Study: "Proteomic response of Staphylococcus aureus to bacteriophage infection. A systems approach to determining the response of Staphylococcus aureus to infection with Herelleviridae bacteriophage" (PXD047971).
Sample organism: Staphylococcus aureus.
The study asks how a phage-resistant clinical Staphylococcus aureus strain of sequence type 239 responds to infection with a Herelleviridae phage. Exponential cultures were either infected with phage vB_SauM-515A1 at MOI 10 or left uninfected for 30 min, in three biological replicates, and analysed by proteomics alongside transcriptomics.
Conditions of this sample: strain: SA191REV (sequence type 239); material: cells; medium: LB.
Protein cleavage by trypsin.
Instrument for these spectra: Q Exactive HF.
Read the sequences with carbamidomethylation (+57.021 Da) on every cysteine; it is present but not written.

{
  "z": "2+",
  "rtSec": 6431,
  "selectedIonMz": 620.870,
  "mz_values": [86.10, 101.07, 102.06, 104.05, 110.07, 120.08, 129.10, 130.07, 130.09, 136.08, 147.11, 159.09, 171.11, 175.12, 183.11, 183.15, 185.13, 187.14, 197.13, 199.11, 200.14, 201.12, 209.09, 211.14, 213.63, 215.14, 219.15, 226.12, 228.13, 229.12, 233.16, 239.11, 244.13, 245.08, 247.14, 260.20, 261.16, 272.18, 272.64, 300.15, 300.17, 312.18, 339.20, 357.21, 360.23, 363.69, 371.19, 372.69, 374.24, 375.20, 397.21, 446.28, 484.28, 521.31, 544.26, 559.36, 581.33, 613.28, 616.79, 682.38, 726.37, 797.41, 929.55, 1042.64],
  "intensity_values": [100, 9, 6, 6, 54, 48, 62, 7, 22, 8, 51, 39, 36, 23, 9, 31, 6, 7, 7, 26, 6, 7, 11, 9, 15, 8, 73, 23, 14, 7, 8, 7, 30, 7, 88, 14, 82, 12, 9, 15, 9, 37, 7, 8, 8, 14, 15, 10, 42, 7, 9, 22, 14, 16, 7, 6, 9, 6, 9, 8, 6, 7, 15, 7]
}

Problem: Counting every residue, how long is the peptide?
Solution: It has 11 residues.

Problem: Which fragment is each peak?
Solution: 147.11 is y1 +K | 260.20 is y2 +I | 446.28 is y3 +W | 559.36 is y4 +I | 929.55 is y8 | 1042.64 is y9 +L | 199.11 is b2 +TP | 682.38 is b7 | 129.10 is y1-H2O | 130.09 is y1-NH3 | 171.11 is a2 | 300.15 is internal LGE | 397.21 is internal PLGE | 581.33 is internal PLGELA | 86.10 is Imm-L/I | 102.06 is Imm-E | 159.09 is Imm-W

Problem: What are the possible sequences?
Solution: TPLGELAIWIK
How sure: 99%
Probable co-eluting peptide: HTAPHVTLMDEIDVQALWDHR/4 at m/z 621.81, with 175.12 is y1 | 239.11 is b2 | 312.18 is y2 | 544.26 is b5 | 613.28 is y4 | 726.37 is y5 | 797.41 is y6